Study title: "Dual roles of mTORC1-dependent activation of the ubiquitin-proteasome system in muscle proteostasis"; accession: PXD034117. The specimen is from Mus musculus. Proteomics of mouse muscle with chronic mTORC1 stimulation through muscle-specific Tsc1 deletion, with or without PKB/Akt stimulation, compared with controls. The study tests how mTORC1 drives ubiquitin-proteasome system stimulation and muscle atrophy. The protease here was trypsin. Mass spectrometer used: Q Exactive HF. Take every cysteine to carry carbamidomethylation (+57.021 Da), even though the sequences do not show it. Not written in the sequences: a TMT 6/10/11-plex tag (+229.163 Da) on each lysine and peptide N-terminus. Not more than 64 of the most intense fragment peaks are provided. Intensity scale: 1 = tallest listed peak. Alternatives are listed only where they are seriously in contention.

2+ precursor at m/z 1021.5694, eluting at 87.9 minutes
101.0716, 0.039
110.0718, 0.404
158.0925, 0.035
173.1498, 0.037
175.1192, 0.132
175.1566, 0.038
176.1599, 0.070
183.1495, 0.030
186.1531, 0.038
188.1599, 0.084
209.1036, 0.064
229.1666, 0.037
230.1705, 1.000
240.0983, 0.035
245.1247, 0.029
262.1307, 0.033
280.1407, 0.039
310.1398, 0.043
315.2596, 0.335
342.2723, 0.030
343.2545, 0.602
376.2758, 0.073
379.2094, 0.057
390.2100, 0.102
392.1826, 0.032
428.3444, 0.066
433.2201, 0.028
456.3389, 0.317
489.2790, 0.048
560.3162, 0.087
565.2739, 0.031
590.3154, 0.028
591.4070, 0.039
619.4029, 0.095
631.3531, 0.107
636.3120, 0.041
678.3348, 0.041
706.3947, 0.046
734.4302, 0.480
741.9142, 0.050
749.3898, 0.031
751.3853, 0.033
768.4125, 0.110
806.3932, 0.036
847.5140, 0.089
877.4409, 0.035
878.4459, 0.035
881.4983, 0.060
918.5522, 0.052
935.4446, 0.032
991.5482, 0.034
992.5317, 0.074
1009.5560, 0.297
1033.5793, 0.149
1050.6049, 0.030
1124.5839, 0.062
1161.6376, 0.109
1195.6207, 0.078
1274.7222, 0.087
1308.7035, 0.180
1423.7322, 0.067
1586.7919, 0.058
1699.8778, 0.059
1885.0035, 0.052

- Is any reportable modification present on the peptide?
  None to report.

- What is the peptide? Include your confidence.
  LLYDLADQLHAAVGASR 0.99

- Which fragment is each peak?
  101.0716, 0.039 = imm Q
110.0718, 0.404 = imm H
158.0925, 0.035 = y1-NH3
173.1498, 0.037 = ?
175.1192, 0.132 = y1
175.1566, 0.038 = ?
176.1599, 0.070 = ?
183.1495, 0.030 = ?
186.1531, 0.038 = ?
188.1599, 0.084 = ?
209.1036, 0.064 = internal HA
229.1666, 0.037 = ?
230.1705, 1.000 = tag ion
240.0983, 0.035 = ?
245.1247, 0.029 = y2-NH3
262.1307, 0.033 = ?
280.1407, 0.039 = internal HAA
310.1398, 0.043 = ?
315.2596, 0.335 = a1
342.2723, 0.030 = ?
343.2545, 0.602 = b1
376.2758, 0.073 = ?
379.2094, 0.057 = internal QLH
390.2100, 0.102 = y4
392.1826, 0.032 = internal LYD
428.3444, 0.066 = a2
433.2201, 0.028 = ?
456.3389, 0.317 = b2
489.2790, 0.048 = y5
560.3162, 0.087 = y6
565.2739, 0.031 = ?
590.3154, 0.028 = ?
591.4070, 0.039 = a3
619.4029, 0.095 = b3
631.3531, 0.107 = y7
636.3120, 0.041 = ?
678.3348, 0.041 = ?
706.3947, 0.046 = b10++
734.4302, 0.480 = b4
741.9142, 0.050 = b11++
749.3898, 0.031 = ?
751.3853, 0.033 = y8-NH3
768.4125, 0.110 = y8
806.3932, 0.036 = ?
847.5140, 0.089 = b5
877.4409, 0.035 = ?
878.4459, 0.035 = ?
881.4983, 0.060 = y9
918.5522, 0.052 = b6
935.4446, 0.032 = ?
991.5482, 0.034 = y10-H2O
992.5317, 0.074 = y10-NH3
1009.5560, 0.297 = y10
1033.5793, 0.149 = b7
1050.6049, 0.030 = ?
1124.5839, 0.062 = y11
1161.6376, 0.109 = b8
1195.6207, 0.078 = y12
1274.7222, 0.087 = b9
1308.7035, 0.180 = y13
1423.7322, 0.067 = y14
1586.7919, 0.058 = y15
1699.8778, 0.059 = y16
1885.0035, 0.052 = ?

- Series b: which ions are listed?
  b1, b2, b3, b4, b5, b6, b7, b8, b9, b10 and b11.

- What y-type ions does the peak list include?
  y1, y4, y5, y6, y7, y8, y9, y10, y11, y12, y13, y14, y15 and y16.

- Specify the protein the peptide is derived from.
  Electron transfer flavoprotein subunit alpha, mitochondrial (Etfa, Q99LC5), residues 233 to 249.